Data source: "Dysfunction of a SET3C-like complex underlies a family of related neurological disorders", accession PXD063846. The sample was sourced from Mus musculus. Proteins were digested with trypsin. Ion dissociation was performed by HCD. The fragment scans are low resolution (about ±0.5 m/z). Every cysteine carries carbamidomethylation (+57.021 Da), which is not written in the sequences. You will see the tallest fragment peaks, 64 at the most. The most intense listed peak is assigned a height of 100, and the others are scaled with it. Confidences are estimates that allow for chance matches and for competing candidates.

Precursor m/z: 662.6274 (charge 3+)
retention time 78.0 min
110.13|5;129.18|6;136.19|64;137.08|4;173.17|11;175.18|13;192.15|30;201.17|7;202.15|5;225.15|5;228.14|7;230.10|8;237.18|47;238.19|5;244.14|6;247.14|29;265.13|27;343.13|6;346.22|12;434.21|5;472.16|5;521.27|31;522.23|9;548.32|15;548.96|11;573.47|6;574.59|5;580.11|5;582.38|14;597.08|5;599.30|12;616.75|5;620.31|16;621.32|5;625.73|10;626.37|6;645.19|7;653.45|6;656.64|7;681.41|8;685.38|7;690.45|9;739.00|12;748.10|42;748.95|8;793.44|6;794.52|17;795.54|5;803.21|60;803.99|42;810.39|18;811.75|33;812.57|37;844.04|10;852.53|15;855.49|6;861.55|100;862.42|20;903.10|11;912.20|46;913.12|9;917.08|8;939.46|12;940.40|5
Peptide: YTVQDESHSEW[Trp->Kynurenin]VSCVR, 90%
Mods: oxidation to kynurenine on W11
Precursor error: +0.9 ppm
Intensity explained: 59%
Source protein: Small ribosomal subunit protein RACK1 (Rack1, P68040)
Measured neutral mass: 1984.860 Da
Order not shown by the fragments: H8-S9, C14-V15
Matched peaks: [(175.18, "y1"), (434.21, "y3"), (521.27, "y4"), (620.31, "y5"), (810.39, "y6"), (939.46, "y7"), (582.38, "y9^2+"), (625.73, "y10^2+"), (690.45, "y11^2+"), (748.10, "y12^2+"), (811.75, "y13^2+"), (861.55, "y14^2+"), (912.20, "y15^2+"), (265.13, "b2"), (793.44, "y6-17"), (616.75, "y10-18^2+"), (681.41, "y11-18^2+"), (739.00, "y12-18^2+"), (852.53, "y14-18^2+"), (903.10, "y15-18^2+"), (247.14, "b2-18"), (346.22, "b3-18"), (237.18, "a2"), (110.13, "imm H"), (136.19, "imm Y"), (522.23, "y4 13C"), (621.32, "y5 13C"), (940.40, "y7 13C")]